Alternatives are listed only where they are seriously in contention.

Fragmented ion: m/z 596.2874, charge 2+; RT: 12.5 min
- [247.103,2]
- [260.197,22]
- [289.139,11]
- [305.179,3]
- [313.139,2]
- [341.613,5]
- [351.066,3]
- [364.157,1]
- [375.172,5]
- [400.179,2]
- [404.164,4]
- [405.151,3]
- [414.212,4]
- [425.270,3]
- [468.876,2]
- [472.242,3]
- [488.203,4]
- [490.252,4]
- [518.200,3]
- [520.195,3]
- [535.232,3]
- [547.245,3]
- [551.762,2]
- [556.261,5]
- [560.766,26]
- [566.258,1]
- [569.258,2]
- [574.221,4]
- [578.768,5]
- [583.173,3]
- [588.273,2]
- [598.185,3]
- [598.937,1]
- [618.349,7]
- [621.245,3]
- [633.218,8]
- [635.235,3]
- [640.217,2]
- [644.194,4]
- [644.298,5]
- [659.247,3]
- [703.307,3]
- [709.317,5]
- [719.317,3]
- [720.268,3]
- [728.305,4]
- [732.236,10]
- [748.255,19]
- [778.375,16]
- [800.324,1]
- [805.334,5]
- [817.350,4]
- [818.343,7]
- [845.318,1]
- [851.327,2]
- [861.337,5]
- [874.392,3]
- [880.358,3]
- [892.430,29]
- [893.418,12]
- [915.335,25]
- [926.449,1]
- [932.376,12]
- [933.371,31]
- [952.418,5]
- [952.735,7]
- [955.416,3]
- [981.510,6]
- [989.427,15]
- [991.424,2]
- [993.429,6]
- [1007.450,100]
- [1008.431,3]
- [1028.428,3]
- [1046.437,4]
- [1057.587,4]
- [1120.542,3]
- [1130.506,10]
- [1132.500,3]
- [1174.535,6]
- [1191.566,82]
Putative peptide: ALDNC(cam)KDDLK (0.99)
Mods: carbamidomethylation on C5 | Molecular formula: C48H82N14O19S | Precursor mass error: +0.1 ppm | Protein: Asparagine--tRNA ligase (asnC, A5FME6) | Residues: 270-279 | Organism: Flavobacterium johnsoniae | Stretches of unproven order: L9-K10
Fragment matches:
y2 260.197
y4 490.252
y5 618.349
y6 778.375
y7 892.430
y8 1007.450
y9 1120.542
y9²⁺ 560.766
b5 574.221
b7 817.350
b8 932.376
y4-H2O 472.242
y7-H2O 874.392
y8-H2O 989.427
y9-H2O²⁺ 551.762
b7-NH3 800.324
b7-H2O²⁺ 400.179
b8-NH3 915.335
b9-NH3 1028.428
p 1191.566
int. DNC(cam)K 518.200

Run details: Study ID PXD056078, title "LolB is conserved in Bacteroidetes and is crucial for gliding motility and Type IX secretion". The sample under study is from Flavobacterium johnsoniae. Peptides were generated by digestion with trypsin. Run on timsTOF Pro.